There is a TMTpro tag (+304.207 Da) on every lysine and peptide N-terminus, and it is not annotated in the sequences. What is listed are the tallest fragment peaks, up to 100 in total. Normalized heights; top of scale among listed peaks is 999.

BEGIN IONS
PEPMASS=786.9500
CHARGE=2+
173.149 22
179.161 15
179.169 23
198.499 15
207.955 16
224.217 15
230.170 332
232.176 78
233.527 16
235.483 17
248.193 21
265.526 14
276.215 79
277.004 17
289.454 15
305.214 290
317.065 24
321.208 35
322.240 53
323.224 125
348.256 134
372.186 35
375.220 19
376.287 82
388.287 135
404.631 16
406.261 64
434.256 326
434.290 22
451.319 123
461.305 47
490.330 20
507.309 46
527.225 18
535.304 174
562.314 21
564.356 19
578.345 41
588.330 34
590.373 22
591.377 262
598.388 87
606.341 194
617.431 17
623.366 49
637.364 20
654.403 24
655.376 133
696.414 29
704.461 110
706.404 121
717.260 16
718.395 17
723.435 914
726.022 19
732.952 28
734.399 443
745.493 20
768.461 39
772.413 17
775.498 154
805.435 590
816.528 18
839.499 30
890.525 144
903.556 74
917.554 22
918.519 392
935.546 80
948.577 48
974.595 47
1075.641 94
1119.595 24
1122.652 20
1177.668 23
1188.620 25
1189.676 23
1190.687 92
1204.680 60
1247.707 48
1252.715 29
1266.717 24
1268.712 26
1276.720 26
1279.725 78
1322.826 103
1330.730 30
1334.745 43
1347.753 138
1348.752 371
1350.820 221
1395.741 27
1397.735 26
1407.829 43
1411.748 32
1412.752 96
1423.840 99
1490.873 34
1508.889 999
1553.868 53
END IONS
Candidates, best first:
* ETAQAIKGM(ox) | confident, 99%
PTMs: oxidation on M9
Calculated mass: 1571.8838 Da
Precursor error: +1.0 ppm
Intensity explained: 44%
Backbone bonds with an ion: 7 of 8
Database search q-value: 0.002
Neutral mass: 1571.885 Da
Cleavage: one end was not made by the enzyme
Residues the ladder does not order: G8-M9
Interpreted peaks: 805.435 b5 | 734.399 b4 | 918.519 b6 | 434.256 b1 | 305.214 whole tag | 591.377 y3-64 | 1350.820 b7 | 606.341 b3 | 535.304 b2 | 775.498 y5-64 | 890.525 a6 | 655.376 y3 | 706.404 a4 | 704.461 y4-64 | 1322.826 a7 | 1075.641 y8-64 | 903.556 y6-64 | 406.261 a1 | 974.595 y7-64 | 507.309 a2 | 578.345 a3 | 768.461 y4 | 372.186 internal TAQA | 588.330 b3-18 | 839.499 y5 | 745.493 internal QAIK | 637.364 y3-18 | 617.431 internal AIK

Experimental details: Sample: Mus musculus. Proteins were digested with trypsin. Mass spectrometer used: Orbitrap Fusion Lumos.